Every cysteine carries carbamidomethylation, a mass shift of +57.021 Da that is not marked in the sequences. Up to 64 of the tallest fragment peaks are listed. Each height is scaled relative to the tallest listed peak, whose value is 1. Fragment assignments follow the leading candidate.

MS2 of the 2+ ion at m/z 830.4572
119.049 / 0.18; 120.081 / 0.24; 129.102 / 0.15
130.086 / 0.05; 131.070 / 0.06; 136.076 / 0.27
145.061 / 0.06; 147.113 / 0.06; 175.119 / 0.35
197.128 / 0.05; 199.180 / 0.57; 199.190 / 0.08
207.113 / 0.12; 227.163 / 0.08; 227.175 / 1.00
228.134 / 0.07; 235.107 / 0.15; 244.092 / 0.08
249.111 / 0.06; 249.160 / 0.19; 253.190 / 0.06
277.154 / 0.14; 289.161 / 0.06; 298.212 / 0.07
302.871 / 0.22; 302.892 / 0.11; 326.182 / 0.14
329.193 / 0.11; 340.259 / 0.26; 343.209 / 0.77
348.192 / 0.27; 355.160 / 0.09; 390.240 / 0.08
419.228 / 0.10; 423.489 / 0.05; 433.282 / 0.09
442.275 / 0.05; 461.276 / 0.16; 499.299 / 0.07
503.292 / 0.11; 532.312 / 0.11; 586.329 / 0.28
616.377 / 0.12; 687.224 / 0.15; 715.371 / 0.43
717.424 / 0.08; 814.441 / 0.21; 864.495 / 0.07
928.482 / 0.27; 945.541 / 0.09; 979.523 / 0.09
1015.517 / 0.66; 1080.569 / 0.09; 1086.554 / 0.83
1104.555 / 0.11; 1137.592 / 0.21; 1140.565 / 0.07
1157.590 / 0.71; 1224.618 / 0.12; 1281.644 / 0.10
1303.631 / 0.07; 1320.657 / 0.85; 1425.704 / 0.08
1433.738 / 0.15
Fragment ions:
227.175 b2
1320.657 y13
1086.554 y11
343.209 y3
1157.590 y12
1015.517 y10
199.180 a2
715.371 y7
175.119 y1
586.329 y6
928.482 y9
348.192 int IYA
136.076 imm(Y)
340.259 b3
814.441 y8
249.160 int IY-CO
461.276 int LIYA
235.107 int YA
1433.738 y14
326.182 y3-NH3
277.154 int IY
207.113 int YA-CO
419.228 int IYAA
945.541 b9
390.240 int LIY
499.299 y5
1140.565 y12-NH3
1303.631 y13-NH3
145.061 int SG
442.275 y4
197.128 int VP
Call: LLIYAASNVESGVPAR (firm, 99%)
Modifications: none
Elemental formula: C74H122N20O23
Calculated mass: 1658.8992 Da
Explained intensity: 73%
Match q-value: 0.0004
Observed mass: 1658.900 Da
Residues whose order the peaks leave open: P14-A15

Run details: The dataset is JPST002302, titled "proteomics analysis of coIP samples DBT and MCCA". Species: Mus musculus. Experimental condition: genotype: wild type; treatment: IgG control pull-down. Cleaved with trypsin. Which instrument and fragmentation? Q Exactive and HCD.